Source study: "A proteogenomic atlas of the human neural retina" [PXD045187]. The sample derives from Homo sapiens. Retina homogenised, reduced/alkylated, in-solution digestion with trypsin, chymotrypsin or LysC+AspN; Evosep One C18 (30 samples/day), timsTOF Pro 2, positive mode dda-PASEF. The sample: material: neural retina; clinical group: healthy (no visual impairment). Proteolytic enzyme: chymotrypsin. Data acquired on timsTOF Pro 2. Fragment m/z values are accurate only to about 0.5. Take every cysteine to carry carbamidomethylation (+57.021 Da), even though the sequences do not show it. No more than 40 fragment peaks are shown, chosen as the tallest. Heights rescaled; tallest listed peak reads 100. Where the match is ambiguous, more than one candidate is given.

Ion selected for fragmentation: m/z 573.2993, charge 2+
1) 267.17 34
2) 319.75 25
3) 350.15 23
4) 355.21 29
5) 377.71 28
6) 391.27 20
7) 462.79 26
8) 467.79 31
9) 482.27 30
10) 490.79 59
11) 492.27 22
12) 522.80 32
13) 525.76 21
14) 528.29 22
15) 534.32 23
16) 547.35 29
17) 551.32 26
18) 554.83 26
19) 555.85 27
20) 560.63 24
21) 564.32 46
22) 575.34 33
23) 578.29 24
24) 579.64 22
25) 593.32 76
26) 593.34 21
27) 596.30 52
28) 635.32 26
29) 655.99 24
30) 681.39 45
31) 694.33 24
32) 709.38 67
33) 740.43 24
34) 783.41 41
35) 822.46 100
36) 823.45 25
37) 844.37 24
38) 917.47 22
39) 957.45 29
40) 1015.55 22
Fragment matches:
mz,ion
267.17,y2
522.80,y9(2+)
596.30,b5
709.38,b6
355.21,b6(2+)
822.46,b7
490.79,b9(2+)
578.29,b5-H2O
564.32,parent-H2O(2+)
823.45,b7 iso1
Best hit: TKDNHLLGTF [high]
Theoretical neutral mass: 1144.5877 Da
Precursor mass error: -3.2 ppm
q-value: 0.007
Protein match: Endoplasmic reticulum chaperone BiP (HSPA5, P11021)
Position in protein: 473-482
Neutral mass: 1144.584 Da
Order not fixed by the main ion series: K2-H5